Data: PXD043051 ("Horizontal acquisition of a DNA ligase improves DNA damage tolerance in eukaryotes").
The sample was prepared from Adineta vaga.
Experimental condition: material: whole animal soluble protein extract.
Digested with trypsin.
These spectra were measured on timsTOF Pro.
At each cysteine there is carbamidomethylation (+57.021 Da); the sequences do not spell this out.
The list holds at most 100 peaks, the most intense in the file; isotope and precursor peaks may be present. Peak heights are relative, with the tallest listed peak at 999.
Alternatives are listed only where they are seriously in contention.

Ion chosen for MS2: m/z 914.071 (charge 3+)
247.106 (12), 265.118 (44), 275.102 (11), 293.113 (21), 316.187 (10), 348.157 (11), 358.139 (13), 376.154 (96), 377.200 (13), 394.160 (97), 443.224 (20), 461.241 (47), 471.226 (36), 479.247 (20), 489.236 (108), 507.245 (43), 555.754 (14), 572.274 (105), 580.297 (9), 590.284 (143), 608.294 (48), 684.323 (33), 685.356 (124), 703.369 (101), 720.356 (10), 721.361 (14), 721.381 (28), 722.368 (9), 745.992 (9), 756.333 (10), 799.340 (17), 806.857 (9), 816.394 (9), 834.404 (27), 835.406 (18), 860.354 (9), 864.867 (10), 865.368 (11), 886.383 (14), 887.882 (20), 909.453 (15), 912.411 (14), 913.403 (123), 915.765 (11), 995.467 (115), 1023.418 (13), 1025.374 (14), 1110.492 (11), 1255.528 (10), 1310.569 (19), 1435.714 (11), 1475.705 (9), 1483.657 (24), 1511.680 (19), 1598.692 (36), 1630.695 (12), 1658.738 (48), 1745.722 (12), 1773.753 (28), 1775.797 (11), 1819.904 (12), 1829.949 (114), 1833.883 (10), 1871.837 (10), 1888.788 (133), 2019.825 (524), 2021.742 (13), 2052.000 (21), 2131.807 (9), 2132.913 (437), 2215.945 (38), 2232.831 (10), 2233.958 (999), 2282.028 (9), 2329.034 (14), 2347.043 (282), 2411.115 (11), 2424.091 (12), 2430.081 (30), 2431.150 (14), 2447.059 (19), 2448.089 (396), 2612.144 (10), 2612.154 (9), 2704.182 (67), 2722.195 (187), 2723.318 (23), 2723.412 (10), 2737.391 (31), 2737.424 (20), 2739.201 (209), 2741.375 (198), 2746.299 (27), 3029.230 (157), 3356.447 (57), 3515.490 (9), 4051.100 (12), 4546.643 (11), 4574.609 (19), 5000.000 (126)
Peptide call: (pyro)-QYTVRLMDDFNYTDPVDGSYTEK
Assignment confidence: strong
Close rivals: none in contention
Modified residues: cyclisation to pyroglutamate on the N-terminus
Intensity explained: 21%
Bond coverage: 7 of 22
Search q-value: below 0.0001
From protein: phosphoglucomutase (alpha-D-glucose-1,6-bisphosphate-dependent) (JYZ213_LOCUS25581, A0A814UNT5)
Neutral mass: 2739.191 Da
Peak identities: 2448.089 y21-H2O+, 2347.043 y20-H2O+, 995.467 y9+, 489.236 y9-H2O++, 394.160 int. YTE, 376.154 b3+, 684.323 y6+, 1511.680 b12-H2O+, 2447.059 b21-H2O+, 799.340 y7+, 555.754 y10++, 377.200 y3+, 358.139 b3-H2O+, 1630.695 b13+, 247.106 a2+, 1745.722 b14+, 348.157 a3+, 865.368 b14-NH3++ iso1, 275.102 b2+, 1110.492 y10+, 2612.144 y22-NH3+, 756.333 b12-H2O++, 864.867 b14-NH3++, 806.857 b13-H2O++